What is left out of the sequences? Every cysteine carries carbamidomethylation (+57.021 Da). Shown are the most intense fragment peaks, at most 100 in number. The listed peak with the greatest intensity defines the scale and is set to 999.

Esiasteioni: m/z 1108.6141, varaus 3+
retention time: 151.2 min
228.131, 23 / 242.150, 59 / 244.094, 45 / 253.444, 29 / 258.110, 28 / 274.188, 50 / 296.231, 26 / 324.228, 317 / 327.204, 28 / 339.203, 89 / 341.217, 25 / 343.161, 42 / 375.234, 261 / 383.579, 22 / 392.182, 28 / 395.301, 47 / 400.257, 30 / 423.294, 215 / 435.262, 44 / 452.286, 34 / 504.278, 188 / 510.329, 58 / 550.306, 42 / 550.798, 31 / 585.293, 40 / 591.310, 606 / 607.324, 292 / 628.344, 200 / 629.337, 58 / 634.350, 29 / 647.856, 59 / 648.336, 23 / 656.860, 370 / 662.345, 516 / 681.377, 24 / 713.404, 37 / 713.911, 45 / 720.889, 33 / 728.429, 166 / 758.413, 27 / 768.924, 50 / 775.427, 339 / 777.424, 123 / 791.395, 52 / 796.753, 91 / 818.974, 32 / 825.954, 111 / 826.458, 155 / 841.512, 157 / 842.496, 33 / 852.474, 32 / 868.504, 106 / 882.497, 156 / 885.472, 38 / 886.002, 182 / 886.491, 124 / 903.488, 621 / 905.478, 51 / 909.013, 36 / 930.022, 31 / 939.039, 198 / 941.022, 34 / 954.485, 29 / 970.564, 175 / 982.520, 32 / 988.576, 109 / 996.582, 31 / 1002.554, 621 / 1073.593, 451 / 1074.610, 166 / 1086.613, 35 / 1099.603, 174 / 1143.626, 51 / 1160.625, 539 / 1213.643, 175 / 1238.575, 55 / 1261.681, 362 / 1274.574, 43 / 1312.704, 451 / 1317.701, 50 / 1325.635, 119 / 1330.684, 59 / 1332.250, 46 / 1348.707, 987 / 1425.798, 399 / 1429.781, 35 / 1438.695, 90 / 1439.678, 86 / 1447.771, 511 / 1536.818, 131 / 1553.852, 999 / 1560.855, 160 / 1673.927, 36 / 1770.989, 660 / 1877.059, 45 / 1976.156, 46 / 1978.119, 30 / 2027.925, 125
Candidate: K(me)GTVTNILEENVLQPLLVSTSAVQLASETVR - 85%
Mods: methylation on K1
Precursor error: -4.3 ppm
Bonds covered: 24 of 30
Protein: T-complex protein 1 subunit delta (NEMVEDRAFT_v1g176357, A7T288)
Precursor neutral mass: 3322.820 Da
Order not fixed by the main ion series: K1-V4, T5-I7, V30-R31
Fragment ions: 242.150 is b5-H2O++ | 244.094 is EN internal | 274.188 is y2 | 324.228 is PLL internal | 327.204 is NVL internal | 339.203 is LQP internal | 341.217 is NIL internal | 343.161 is ENV internal | 375.234 is y3 | 400.257 is b4 | 423.294 is PLLV internal | 452.286 is LQPL internal | 504.278 is y4 | 510.329 is PLLVS internal | 550.306 is b10++ | 591.310 is y5 | 607.324 is b11++ | 647.856 is b12-H2O++ | 648.336 is b12-NH3++ | 656.860 is b12++ | 662.345 is y6 | 713.404 is b13++ | 713.911 is b13++ isotope | 728.429 is b7 | 758.413 is y7-NH3 | 768.924 is b14-NH3++ | 775.427 is y7 | 777.424 is b14++ | 825.954 is b15++ | 826.458 is b15++ isotope | 841.512 is b8 | 882.497 is b16++ | 885.472 is y8-H2O | 886.002 is y17++ | 903.488 is y8 | 930.022 is b17-H2O++ | 939.039 is b17++ | 941.022 is y18-H2O++ | 970.564 is b9 | 988.576 is b18++ | 1002.554 is y9 | 1073.593 is y10 | 1099.603 is b10 | 1160.625 is y11 | 1213.643 is b11 | 1261.681 is y12 | 1312.704 is b12 | 1330.684 is y13-H2O | 1348.707 is y13 | 1425.798 is b13 | 1429.781 is y14-H2O | 1447.771 is y14 | 1536.818 is b14-NH3 | 1553.852 is b14 | 1560.855 is y15 | 1673.927 is y16 | 1770.989 is y17 | 1877.059 is b17 | 1976.156 is b18

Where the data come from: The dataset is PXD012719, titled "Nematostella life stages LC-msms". Organism of origin: Nematostella vectensis. The proteins were cleaved with trypsin. Acquired on Q Exactive with HCD.